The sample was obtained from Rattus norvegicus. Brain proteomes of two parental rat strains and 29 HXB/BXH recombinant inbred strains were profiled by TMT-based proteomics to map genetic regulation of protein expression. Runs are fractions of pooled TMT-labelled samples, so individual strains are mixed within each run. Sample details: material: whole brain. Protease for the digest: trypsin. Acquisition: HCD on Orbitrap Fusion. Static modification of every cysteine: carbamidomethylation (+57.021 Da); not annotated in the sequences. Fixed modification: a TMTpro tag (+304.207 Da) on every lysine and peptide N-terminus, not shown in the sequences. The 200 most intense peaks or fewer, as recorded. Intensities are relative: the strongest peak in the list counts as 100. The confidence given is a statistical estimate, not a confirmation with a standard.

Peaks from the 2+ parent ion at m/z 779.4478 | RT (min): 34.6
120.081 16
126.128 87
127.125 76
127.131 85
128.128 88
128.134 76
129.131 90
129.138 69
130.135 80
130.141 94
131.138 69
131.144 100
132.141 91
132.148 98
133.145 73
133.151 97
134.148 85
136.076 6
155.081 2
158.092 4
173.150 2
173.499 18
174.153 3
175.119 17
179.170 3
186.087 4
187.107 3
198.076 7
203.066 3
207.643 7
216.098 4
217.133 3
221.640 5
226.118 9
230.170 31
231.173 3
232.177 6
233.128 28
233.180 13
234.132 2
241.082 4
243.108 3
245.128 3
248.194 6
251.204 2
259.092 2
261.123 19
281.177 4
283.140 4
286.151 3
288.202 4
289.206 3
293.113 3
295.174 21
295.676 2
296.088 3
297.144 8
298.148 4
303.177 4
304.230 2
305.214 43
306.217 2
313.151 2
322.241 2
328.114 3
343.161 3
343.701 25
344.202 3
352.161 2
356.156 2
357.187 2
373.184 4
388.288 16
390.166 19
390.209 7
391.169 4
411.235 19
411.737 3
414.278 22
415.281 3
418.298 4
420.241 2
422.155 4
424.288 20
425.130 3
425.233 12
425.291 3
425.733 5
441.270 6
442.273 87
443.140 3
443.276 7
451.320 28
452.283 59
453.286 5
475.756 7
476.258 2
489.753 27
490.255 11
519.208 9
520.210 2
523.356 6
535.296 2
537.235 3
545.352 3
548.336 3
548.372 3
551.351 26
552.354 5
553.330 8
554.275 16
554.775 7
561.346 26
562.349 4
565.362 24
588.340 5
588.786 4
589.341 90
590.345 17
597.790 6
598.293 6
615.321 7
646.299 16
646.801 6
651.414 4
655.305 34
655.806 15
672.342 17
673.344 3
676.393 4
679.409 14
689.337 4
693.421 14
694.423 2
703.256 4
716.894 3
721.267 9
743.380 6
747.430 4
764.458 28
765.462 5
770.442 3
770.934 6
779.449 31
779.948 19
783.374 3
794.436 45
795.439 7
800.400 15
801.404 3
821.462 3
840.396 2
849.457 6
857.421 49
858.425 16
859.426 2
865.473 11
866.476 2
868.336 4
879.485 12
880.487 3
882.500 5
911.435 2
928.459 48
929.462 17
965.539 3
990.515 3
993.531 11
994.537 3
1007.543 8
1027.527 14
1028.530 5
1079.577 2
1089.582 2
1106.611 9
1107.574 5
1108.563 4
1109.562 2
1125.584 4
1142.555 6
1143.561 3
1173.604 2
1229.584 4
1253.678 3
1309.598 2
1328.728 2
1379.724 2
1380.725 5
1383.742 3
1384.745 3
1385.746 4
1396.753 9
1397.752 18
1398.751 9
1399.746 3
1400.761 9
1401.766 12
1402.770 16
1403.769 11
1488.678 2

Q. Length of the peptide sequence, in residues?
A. Number of residues: 8.

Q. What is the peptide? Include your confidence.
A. FVQDAQNK
Probability correct: 99%
Other possibilities: n/a

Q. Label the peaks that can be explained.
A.
ion	m/z
imm. F	120.081
tag reporter	126.128
tag reporter	127.125
tag reporter	127.131
tag reporter	128.128
tag reporter	128.134
tag reporter	129.131
tag reporter	129.138
tag reporter	130.135
tag reporter	130.141
tag reporter	131.138
tag reporter	131.144
tag reporter	132.141
tag reporter	132.148
tag reporter	133.145
tag reporter	133.151
tag reporter	134.148
intact tag	305.214
intact tag+i	306.217
internal VQD	343.161
a1	424.288
a1+i	425.291
y1	451.320
b1	452.283
b1+i	453.286
a2	523.356
y2-NH3	548.336
b2	551.351
b2+i	552.354
y2	565.362
a3	651.414
y3-NH3	676.393
b3	679.409
y3	693.421
y3+i	694.423
y4-NH3	747.430
y4	764.458
y4+i	765.462
parent-H2O^2	770.442
parent-NH3^2	770.934
parent^2	779.449
parent^2+i	779.948
b4	794.436
b4+i	795.439
b5	865.473
b5+i	866.476
y5	879.485
y5+i	880.487
a6	965.539
y6-NH3	990.515
b6	993.531
b6+i	994.537
y6	1007.543
a7	1079.577
y7	1106.611
b7	1107.574

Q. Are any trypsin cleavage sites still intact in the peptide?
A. Missed sites: 0.

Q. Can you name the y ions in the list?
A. y1, y2, y3, y4, y5, y6 and y7.

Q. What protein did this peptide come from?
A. Inositol polyphosphate-5-phosphatase F (Inpp5f, A0A8I5ZLP4), residues 973 to 980; number of other genes with the same peptide: 1.